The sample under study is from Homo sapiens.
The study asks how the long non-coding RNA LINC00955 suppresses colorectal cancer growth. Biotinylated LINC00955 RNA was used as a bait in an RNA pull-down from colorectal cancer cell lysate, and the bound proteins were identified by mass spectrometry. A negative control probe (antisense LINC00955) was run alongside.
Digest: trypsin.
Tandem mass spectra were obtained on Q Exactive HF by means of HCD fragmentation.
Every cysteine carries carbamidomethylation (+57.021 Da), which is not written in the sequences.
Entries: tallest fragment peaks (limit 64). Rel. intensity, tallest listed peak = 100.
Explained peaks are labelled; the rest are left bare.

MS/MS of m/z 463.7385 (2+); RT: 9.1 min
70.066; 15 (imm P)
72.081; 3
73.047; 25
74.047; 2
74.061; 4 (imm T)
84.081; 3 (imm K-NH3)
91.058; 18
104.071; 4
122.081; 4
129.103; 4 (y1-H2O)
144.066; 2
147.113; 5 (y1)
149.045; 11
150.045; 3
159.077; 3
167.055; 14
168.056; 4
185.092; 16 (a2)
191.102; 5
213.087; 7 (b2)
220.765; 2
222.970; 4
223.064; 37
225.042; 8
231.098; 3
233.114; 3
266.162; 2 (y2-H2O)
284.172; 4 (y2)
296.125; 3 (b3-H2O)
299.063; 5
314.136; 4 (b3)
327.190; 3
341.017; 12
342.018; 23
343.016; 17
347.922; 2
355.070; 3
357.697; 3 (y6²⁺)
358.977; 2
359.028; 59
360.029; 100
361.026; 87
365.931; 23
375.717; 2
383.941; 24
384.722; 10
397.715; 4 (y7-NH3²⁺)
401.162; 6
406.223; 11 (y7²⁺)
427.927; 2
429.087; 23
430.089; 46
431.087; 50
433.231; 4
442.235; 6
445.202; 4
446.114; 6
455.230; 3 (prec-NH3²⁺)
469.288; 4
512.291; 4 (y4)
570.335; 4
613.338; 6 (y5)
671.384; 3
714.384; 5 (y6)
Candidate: DPTTGK(carb)HK (low)
Neutral mass: 925.462 Da